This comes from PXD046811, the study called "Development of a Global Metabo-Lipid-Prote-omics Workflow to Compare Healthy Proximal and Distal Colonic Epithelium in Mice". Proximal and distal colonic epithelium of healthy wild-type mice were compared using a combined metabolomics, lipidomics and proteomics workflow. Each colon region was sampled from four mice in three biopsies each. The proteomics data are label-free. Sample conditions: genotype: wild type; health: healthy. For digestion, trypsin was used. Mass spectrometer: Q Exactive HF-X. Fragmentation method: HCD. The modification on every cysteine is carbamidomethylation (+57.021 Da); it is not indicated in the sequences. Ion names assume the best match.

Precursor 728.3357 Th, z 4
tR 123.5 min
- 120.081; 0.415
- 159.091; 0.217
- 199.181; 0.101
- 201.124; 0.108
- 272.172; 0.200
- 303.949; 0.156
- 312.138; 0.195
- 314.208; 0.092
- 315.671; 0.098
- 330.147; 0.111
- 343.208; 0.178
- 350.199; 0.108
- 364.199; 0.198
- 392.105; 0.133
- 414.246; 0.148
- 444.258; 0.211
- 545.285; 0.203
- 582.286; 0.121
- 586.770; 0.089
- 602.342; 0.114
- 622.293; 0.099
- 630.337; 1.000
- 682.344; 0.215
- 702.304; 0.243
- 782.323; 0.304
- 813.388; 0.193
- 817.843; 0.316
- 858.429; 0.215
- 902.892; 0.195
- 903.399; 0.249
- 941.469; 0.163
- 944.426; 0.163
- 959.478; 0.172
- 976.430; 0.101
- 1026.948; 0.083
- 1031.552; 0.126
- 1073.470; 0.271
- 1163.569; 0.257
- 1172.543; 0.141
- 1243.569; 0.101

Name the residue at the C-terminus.
Arginine (R).

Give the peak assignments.
ion	m/z
y2 +PR	272.172
y3 +A	343.208
y4 +A	414.246
y5 +M	545.285
y6 +H	682.344
y7 +M	813.388
y8 +M	944.426
y9 +E	1073.470
y10 +V	1172.543
y10++	586.770
y11 +A	1243.569
y11++	622.293
y12++ +C	702.304
y13++ +C	782.323
y14++ +A	817.843
y16++ +GL	902.892
y17++ +F	976.430
y18++ +T	1026.948
b4	444.258
b5 +W	630.337
b5++	315.671
b6++ +P	364.199
b7 +M	858.429
b8 +T	959.478
b10 +FG	1163.569
b10++	582.286
b8-H2O	941.469
a5	602.342
int SL	201.124
int PMT-H2O	312.138
int PMT	330.147
int ACC	392.105
imm(F)	120.081
imm(W)	159.091
y16++ isotope	903.399

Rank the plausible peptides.
RSSLWPMTFGLACCAVEMMHMAAPR
Confidence: 99%
Alternatives: none close

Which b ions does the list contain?
b4, b5, b6, b7, b8 and b10.

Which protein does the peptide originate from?
NADH dehydrogenase [ubiquinone] iron-sulfur protein 7, mitochondrial (Ndufs7, Q9DC70), residues 87 to 111.

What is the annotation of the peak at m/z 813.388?
mz=813.388; ion=y7; description=the last 7 residues (MHMAAPR), charge 1+